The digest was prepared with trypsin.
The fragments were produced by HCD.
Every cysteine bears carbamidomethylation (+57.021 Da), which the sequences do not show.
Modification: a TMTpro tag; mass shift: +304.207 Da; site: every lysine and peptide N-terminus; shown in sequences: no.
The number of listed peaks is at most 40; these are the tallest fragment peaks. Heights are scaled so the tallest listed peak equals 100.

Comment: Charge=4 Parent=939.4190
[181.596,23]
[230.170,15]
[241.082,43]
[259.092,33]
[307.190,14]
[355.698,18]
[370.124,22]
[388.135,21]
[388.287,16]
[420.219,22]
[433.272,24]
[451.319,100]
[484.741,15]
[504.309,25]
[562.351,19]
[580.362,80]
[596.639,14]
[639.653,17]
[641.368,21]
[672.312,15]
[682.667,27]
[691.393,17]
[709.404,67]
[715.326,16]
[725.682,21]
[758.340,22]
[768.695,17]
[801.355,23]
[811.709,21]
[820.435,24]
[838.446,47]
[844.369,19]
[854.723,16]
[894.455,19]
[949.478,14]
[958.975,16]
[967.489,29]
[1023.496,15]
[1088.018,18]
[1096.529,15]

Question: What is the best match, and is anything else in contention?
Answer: QAHS(ph)EEEKEEEEEEEEEQEEEK
Probability correct: 0.99

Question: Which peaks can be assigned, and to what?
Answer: 451.319 (y1); 580.362 (y2); 709.404 (y3); 838.446 (y4); 433.272 (b1); 504.309 (b2); 641.368 (b3); 672.312 (b11+++); 715.326 (b12+++); 758.340 (b13+++); 801.355 (b14+++); 844.369 (b15+++); 562.351 (y2-H2O); 691.393 (y3-H2O); 820.435 (y4-H2O); 949.478 (y5-NH3); 355.698 (b4-H3PO4++); 420.219 (b5-H3PO4++); 484.741 (b6-H3PO4++); 894.455 (b10-H3PO4++); 958.975 (b11-H3PO4++); 1023.496 (b12-H3PO4++); 1088.018 (b13-H3PO4++); 241.082 (internal EE-H2O); 259.092 (internal EE); 370.124 (internal EEE-H2O); 388.135 (internal EEE)